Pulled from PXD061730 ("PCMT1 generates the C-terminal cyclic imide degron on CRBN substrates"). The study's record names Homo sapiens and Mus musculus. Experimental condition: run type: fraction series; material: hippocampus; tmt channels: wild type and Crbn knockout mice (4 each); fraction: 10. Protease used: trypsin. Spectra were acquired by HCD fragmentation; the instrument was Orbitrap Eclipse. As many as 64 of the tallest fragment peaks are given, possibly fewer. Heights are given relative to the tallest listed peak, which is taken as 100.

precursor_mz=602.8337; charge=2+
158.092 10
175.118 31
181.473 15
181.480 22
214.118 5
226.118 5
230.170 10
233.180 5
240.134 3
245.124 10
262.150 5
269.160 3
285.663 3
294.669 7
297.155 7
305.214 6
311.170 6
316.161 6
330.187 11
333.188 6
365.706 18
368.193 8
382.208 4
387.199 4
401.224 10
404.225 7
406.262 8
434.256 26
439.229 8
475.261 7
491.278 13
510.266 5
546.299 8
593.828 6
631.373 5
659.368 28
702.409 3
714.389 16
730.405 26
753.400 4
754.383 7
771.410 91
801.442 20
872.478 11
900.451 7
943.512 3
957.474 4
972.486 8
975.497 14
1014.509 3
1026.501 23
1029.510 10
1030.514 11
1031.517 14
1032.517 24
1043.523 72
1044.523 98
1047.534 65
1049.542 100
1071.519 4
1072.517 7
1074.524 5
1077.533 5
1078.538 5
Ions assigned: y1-NH3+ 158.092, y1+ 175.118, internal-AAA 214.118, internal-GPA 226.118, internal-PAA 240.134, y2-NH3+ 245.124, y2+ 262.150, internal-GPAA 297.155, tag ion 305.214, internal-PAAA 311.170, y3-NH3+ 316.161, y3+ 333.188, internal-PAAAA 382.208, y4-NH3+ 387.199, y4+ 404.225, a1+ 406.262, b1+ 434.256, y5+ 475.261, b2+ 491.278, y6+ 546.299, precursor-H2O++ 593.828, a4+ 631.373, b4+ 659.368, a5+ 702.409, y8+ 714.389, b5+ 730.405, y9-H2O+ 753.400, y9-NH3+ 754.383, y9+ 771.410, b6+ 801.442, b7+ 872.478, b8+ 943.512
First choice: (+304.21)-EGPAAAAASR
Confidence in the match: secure
Next best: none
Molecular formula: C44[13C]7H86N14[15N]2O17 | Monoisotopic mass: 1203.6532 Da | Precursor error: -0.3 ppm | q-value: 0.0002 | Protein match: EP300-interacting inhibitor of differentiation 2 (Eid2, Q6X7S9) | Protein positions: 94-103 | Organism: Mus musculus | Precursor neutral mass: 1203.653 Da